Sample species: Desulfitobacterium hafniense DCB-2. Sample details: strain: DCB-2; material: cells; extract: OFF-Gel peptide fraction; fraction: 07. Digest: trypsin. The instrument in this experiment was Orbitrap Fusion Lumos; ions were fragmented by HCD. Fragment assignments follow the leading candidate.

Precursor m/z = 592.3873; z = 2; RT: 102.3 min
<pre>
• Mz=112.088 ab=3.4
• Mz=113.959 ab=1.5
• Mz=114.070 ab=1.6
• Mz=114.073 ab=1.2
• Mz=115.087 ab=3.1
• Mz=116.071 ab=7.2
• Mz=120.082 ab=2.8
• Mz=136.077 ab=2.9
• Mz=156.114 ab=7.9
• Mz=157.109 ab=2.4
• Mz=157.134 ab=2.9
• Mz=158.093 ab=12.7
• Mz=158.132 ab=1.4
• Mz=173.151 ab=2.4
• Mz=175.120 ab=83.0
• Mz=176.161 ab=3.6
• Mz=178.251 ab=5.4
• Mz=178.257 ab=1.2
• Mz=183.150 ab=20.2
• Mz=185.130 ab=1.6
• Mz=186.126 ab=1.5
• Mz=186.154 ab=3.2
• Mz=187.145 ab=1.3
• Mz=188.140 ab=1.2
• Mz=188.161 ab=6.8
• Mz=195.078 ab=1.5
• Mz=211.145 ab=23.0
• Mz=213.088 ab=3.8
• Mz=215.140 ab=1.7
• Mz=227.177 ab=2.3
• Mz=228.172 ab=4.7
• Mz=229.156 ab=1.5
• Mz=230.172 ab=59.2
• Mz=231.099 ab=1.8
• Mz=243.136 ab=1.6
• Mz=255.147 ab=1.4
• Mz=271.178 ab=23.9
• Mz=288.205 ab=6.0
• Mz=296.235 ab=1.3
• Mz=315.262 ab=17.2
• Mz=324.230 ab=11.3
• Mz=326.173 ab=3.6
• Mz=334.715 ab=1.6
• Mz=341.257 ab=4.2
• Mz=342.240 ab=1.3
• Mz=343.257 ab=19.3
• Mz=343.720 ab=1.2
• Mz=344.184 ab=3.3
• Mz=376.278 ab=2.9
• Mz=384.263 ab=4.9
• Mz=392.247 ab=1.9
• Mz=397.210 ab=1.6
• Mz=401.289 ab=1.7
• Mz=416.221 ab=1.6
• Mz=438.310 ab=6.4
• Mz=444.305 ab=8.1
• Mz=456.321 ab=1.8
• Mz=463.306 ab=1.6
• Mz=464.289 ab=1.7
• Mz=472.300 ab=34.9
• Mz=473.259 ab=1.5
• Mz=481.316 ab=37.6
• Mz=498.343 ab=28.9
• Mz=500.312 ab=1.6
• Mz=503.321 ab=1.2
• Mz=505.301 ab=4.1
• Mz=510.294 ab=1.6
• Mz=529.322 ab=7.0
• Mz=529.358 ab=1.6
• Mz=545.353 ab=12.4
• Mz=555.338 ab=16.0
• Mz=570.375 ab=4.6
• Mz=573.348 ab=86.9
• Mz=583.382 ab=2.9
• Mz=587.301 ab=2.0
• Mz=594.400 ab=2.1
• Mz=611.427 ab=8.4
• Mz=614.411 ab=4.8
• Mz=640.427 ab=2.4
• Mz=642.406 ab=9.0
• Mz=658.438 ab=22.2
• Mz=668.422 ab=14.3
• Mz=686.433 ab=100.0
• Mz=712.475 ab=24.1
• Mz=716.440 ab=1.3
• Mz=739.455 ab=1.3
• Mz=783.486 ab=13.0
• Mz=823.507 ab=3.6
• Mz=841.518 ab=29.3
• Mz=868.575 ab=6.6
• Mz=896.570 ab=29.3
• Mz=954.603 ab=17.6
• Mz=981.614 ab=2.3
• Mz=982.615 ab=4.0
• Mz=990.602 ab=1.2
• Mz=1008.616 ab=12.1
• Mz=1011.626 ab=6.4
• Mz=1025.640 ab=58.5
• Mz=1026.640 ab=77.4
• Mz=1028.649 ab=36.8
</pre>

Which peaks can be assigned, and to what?
| m/z | ion |
|---|---|
| 175.120 | y1 +R |
| 288.205 | y2 +L |
| 401.289 | y3 +L |
| 498.343 | y4 +P |
| 611.427 | y5 +I |
| 712.475 | y6 +T |
| 841.518 | y7 +E |
| 343.257 | b1 +(+229.16)-L |
| 472.300 | b2 +E |
| 573.348 | b3 +T |
| 686.433 | b4 +I |
| 783.486 | b5 +P |
| 896.570 | b6 +L |
| 157.109 | y1-H2O |
| 158.093 | y1-NH3 |
| 271.178 | y2-NH3 |
| 384.263 | y3-NH3 |
| 481.316 | y4-NH3 |
| 594.400 | y5-NH3 |
| 823.507 | y7-H2O |
| 555.338 | b3-H2O |
| 668.422 | b4-H2O |
| 315.262 | a1 |
| 444.305 | a2 |
| 545.353 | a3 |
| 658.438 | a4 |
| 868.575 | a6 |
| 583.382 | precursor-H2O(2+) |
| 183.150 | internal IP-CO |
| 187.145 | internal TI-CO |
| 211.145 | internal IP |
| 213.088 | internal ET-H2O |
| 215.140 | internal TI |
| 227.177 | internal LL |
| 231.099 | internal ET |
| 324.230 | internal IPL |
| 326.173 | internal ETI-H2O |
| 344.184 | internal ETI |
| 112.088 | immonium R-NH3 |
| 230.172 | intact tag |

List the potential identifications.
(+229.16)-LETIPLLR
Reliability: very high, 99%
Other contenders: -

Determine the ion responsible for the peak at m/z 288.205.
Peak m/z 288.205 -> y2: the last 2 residues (LR), charge 1+.